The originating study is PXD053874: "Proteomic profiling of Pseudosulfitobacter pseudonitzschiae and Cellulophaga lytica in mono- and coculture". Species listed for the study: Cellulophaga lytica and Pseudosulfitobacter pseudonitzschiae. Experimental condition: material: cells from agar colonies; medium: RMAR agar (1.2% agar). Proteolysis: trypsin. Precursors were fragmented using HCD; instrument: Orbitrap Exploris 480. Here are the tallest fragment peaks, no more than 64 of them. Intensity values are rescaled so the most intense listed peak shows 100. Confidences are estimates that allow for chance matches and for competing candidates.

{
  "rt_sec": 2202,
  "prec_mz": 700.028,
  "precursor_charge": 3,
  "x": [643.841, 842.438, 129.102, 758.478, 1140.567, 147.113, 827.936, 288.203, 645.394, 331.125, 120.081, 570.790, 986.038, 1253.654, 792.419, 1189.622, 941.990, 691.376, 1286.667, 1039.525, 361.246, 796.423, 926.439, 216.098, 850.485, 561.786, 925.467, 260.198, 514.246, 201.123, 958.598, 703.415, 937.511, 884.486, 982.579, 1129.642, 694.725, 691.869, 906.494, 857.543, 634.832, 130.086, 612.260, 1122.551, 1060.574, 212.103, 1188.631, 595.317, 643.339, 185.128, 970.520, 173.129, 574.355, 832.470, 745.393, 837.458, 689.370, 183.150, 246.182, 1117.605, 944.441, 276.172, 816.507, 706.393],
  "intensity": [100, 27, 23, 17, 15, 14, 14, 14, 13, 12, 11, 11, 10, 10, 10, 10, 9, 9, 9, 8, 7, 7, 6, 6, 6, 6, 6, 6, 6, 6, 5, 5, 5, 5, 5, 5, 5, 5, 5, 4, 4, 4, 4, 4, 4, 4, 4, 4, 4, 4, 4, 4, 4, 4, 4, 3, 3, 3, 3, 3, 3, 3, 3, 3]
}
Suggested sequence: TNDLAGDGTTTATVLAQSIVK plus a sodium ion in place of a proton (+21.982 Da), site not determined
Confidence in the match: probable, 90%
From protein: Chaperonin GroEL (groEL, F0RCC5) | Precursor neutral mass: 2097.062 Da
Matched peaks:
147.113 → y1
246.182 → y2
574.355 → y5
645.394 → y6
758.478 → y7
857.543 → y8
958.598 → y9
792.419 → y16++
827.936 → y17++
884.486 → y18++
941.990 → y19++
216.098 → b2
331.125 → b3
129.102 → y1-H2O
130.086 → y1-NH3